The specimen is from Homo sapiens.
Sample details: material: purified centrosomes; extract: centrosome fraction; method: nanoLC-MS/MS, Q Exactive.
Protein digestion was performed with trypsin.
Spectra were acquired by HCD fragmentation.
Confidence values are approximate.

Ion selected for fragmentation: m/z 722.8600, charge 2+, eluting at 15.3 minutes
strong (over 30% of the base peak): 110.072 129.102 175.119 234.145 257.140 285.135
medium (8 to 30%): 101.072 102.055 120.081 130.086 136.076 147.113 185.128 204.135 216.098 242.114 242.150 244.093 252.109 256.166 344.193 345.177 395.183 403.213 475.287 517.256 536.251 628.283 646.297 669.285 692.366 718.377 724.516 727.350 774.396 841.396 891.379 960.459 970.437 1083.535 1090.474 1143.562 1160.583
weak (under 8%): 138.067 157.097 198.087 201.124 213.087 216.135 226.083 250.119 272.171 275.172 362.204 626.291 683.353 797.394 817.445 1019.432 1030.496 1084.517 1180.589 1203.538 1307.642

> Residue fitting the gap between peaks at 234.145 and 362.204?
The gap equals 128.059 and corresponds to glutamine (Q), which has a residue mass of 128.059.

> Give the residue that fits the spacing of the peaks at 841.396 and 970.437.
The gap is 129.041, which matches glutamate (E), residue mass 129.043.

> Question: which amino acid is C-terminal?
K = lysine.

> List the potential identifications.
HFQSQVNELQSK [99%]

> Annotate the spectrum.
{"imm(Q)": 101.07, "imm(E)": 102.06, "imm(H)": 110.07, "imm(F)": 120.08, "y1-H2O": 129.10, "y1-NH3": 130.09, "y1": 147.11, "int. QS-H2O": 198.09, "int. QS": 216.10, "y2-H2O": 216.14, "int. NE-H2O": 226.08, "y2": 234.15, "int. LQ": 242.15, "int. NE": 244.09, "a2": 257.14, "b2": 285.14, "y3-H2O": 344.19, "y3-NH3": 345.18, "y3": 362.20, "b3-H2O": 395.18, "y4": 475.29, "b5": 628.28, "y6": 718.38, "b6": 727.35, "y7": 817.45, "b7": 841.40, "b8": 970.44, "b9": 1083.54, "y10-NH3": 1143.56, "y10": 1160.58, "y11": 1307.64}

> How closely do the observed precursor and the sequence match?
m/z calculated: 722.8626. Resulting error: -3.6 ppm.

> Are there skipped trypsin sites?
No missed sites.

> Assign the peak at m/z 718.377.
m/z 718.377, ion y6, the last 6 residues (NELQSK), charge 1+.

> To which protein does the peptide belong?
Centrosomal protein of 162 kDa (CEP162, Q5TB80), residues 1262 to 1273.